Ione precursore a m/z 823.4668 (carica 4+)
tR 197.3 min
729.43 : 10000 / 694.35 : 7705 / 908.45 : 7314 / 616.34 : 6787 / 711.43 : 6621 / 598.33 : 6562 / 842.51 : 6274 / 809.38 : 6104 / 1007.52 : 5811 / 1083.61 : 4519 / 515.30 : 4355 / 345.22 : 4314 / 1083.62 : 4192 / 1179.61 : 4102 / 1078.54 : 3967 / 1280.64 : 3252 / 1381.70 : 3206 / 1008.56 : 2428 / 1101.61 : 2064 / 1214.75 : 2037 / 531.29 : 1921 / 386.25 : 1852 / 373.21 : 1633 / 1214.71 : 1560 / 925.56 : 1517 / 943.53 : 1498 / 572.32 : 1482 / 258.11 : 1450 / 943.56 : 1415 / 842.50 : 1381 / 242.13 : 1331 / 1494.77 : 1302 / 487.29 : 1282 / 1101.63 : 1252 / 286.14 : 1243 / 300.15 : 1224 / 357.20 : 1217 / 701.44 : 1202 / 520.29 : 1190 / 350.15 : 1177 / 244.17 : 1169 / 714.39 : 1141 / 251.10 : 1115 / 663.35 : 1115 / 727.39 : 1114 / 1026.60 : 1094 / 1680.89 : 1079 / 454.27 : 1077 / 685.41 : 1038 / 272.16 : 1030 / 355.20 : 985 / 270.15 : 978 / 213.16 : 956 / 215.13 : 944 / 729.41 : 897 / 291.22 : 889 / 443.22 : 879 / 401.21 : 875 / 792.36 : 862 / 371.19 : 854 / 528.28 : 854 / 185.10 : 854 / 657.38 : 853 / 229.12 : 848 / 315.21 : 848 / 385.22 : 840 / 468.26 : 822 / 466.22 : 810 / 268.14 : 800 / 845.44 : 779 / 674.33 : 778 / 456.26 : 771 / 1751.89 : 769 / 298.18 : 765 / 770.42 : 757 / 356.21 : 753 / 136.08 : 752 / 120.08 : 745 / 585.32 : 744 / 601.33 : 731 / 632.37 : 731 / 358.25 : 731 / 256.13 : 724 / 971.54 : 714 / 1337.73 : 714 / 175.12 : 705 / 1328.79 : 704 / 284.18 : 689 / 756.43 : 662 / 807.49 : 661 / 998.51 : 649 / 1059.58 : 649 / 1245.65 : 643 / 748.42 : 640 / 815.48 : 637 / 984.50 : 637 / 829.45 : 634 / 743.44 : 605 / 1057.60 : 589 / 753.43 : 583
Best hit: (itraq4)-VAAETLITTGLIVLAGEITTTAVVDYADVAR (99%)
Chemical formula: C144[13C]3H248N35[15N]O48; Cleavages seen: 22 of 30; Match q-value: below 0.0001; Protein match: S-adenosylmethionine synthase (metK, B5EN11); Species: Acidithiobacillus ferrooxidans; Neutral mass: 3289.838 Da
Peak annotations: 136.08 [Y immonium] | 175.12 [y1] | 213.16 [int(IV)] | 258.11 [int(AGE)] | 272.16 [int(TGL)] | 286.14 [int(ADV)] | 315.21 [b2] | 345.22 [y3] | 373.21 [int(ITTG)] | 386.25 [b3] | 401.21 [int(GEIT)] | 443.22 [y4-NH3] | 515.30 [b4] | 531.29 [y5] | 598.33 [b5-H2O] | 616.34 [b5] | 694.35 [y6] | 711.43 [b6-H2O] | 729.43 [b6] | 792.36 [y7-NH3] | 809.38 [y7] | 842.51 [b7] | 908.45 [y8] | 925.56 [b8-H2O] | 943.56 [b8] | 1007.52 [y9] | 1026.60 [b9-H2O] | 1078.54 [y10] | 1083.62 [b10-H2O] | 1101.63 [b10] | 1179.61 [y11] | 1214.71 [b11] | 1280.64 [y12] | 1381.70 [y13] | 1494.77 [y14] | 1751.89 [y17]

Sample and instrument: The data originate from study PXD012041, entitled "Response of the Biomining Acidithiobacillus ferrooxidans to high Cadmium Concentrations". Sampled organism(s): Acidithiobacillus ferrooxidans ATCC 53993. The protein sample was treated with trypsin for digestion. MS/MS acquired on TripleTOF 5600.